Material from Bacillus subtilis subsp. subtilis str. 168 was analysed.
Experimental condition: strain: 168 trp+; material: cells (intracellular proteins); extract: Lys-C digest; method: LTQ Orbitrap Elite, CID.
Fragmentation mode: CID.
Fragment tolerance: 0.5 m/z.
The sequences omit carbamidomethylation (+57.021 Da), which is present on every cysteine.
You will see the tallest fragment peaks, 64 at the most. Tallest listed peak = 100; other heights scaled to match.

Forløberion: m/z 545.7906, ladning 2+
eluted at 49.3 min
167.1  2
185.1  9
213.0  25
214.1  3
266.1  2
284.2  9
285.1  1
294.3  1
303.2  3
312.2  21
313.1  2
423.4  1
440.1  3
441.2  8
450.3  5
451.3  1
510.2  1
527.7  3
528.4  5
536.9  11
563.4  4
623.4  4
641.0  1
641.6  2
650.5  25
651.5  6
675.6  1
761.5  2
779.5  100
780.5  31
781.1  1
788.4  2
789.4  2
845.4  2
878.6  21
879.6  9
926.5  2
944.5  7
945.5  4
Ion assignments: 303.2 is y3, 450.3 is y4, 563.4 is y5, 650.5 is y6, 779.5 is y7, 878.6 is y8, 440.1 is y8^2, 213.0 is b2, 312.2 is b3, 441.2 is b4, 528.4 is b5, 788.4 is b7, 944.5 is b9, 510.2 is b5-H2O, 623.4 is b6-H2O, 926.5 is b9-H2O, 185.1 is a2, 284.2 is a3, 536.9 is prec-H2O^2, 451.3 is y4 isotope, 651.5 is y6 isotope, 780.5 is y7 isotope, 879.6 is y8 isotope, 945.5 is b9 isotope
Match: [Delta:H(2)C(2)]-DAVESIFGVK
Assignment confidence: probable, 85%
Not ruled out: none close
Modifications: an acetaldehyde adduct on the N-terminus
Precursor error: -3.6 ppm
Bonds covered: 7 of 9
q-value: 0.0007
From protein: Large ribosomal subunit protein uL23 (rplW, P42924)